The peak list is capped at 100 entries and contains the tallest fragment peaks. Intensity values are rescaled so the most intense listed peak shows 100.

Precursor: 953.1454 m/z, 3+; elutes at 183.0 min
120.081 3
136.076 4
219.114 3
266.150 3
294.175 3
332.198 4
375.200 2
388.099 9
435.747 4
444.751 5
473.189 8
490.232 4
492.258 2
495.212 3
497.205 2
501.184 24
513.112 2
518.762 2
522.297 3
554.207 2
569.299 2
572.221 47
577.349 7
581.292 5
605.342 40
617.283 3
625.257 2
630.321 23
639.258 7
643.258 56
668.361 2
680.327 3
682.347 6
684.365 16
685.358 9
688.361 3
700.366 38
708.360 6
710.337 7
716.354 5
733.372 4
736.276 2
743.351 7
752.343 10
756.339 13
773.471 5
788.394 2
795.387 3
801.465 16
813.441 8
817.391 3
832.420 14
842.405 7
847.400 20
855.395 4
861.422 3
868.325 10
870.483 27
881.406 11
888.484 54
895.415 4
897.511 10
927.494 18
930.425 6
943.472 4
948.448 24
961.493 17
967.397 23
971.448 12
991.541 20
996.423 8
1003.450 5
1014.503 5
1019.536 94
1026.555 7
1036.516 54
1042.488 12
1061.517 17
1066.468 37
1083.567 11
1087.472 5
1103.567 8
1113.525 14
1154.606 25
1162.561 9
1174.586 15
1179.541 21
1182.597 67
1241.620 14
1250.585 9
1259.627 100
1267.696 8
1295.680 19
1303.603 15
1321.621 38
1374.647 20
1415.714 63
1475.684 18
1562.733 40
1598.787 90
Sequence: RATYIPVSMYLSTDPTLTHEYEAAK, 99%
Modifications: none; Formula: C128H197N31O41S; Calculated mass: 2856.4004 Da; Precursor mass error: +4.9 ppm; Share of listed intensity explained: 51%; Backbone bonds with an ion: 16 of 24; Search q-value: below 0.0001; Protein: Dense granule protein GRA12 (BN1205_082410, B9QDT9); Species: Toxoplasma gondii; Order not shown by the fragments: R1-Y4, P6-V7, Y21-K25
Fragment annotation:
136.076	imm Y
435.747	b8-18^2+
444.751	b8^2+
492.258	b4
577.349	a5
581.292	y5
605.342	b5
630.321	y11^2+
685.358	b6-17
710.337	y6
733.372	b13-18^2+
773.471	a7
801.465	b7
847.400	y7
870.483	b8-18
888.484	b8
930.425	y8-18
948.448	y8
991.541	a9
1019.536	b9
1061.517	y9
1154.606	a10
1162.561	y10
1174.586	y21-18^2+
1182.597	b10
1241.620	y11-18
1259.627	y11
1295.680	b11
1374.647	y12
1475.684	y13
1562.733	y14
1598.787	b14

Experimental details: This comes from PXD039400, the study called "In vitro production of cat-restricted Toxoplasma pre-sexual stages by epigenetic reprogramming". Species listed for the study: Homo sapiens and Toxoplasma gondii RH. Peptides were generated by digestion with trypsin. For these measurements the instrument was Q Exactive HF.